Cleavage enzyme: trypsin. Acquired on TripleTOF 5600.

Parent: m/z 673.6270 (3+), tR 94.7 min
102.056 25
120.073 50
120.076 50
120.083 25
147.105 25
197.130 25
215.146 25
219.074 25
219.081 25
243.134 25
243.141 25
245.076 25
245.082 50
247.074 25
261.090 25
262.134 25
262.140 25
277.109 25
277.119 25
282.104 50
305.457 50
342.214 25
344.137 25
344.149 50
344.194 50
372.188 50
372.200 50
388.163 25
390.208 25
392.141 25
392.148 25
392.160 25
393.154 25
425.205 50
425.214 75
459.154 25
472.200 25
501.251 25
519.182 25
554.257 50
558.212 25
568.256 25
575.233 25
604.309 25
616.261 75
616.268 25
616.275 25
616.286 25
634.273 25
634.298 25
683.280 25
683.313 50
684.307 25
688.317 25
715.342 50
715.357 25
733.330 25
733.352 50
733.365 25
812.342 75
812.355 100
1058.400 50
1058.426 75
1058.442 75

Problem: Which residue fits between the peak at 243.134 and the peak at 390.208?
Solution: The separation is 147.074, consistent with phenylalanine (F) at residue mass 147.068.

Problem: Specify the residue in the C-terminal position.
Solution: Lysine, symbol K.

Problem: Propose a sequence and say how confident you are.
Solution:
1) ELFEDVVEDMEEEYDK (99%)

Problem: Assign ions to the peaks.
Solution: {"y2 +DK": 262.140, "y3 +Y": 425.205, "y8": 1058.400, "b2 +EL": 243.134, "b3 +F": 390.208, "b5 +ED": 634.273, "b3-H2O": 372.188, "b5-H2O": 616.261, "a1": 102.056, "internal EDV": 344.149, "internal FED": 392.148, "Imm-F": 120.083}

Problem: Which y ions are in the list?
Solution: y2, y3 and y8.

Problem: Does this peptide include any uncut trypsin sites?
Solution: None.